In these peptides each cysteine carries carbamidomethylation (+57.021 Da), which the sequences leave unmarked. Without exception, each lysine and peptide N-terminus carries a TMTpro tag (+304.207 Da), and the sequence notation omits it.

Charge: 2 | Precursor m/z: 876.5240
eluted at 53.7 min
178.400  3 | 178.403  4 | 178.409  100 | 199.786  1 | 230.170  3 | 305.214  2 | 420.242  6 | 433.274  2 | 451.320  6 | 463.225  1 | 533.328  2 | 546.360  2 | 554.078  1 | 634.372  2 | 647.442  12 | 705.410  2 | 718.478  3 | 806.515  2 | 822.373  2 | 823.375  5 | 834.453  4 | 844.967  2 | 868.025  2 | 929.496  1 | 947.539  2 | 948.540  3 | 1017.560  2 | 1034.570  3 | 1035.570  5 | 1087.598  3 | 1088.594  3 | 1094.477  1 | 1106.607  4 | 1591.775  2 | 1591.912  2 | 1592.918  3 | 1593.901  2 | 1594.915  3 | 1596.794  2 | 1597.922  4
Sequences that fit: {"DITAELSAPVK": "99%"}
Molecular formula: C66[13C]14H136N14[15N]4O24
Mass error: +0.5 ppm
Backbone bonds with an ion: 9 of 10
Precursor neutral mass: 1751.033 Da
Residues whose order the peaks leave open: P9-V10
Peak labels: 305.214 is cleaved tag; 420.242 is b1; 451.320 is y1; 533.328 is b2; 634.372 is b3; 647.442 is y3; 705.410 is b4; 718.478 is y4; 834.453 is b5; 947.539 is b6; 1034.570 is b7; 1087.598 is b8-18; 1088.594 is b8-18 13C

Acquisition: Sample source (organism): Homo sapiens. Conditions of this sample: strain: HCT116; material: cell lysate; extract: soluble fraction after 48-58 °C heat gradient; multiplexed treatments: water control, O-acetyl-ADP-ribose, ADP-ribose, nicotinamide, NAD, AMP (1 mM each). Protease used: trypsin. Setup: Orbitrap Fusion Lumos, HCD.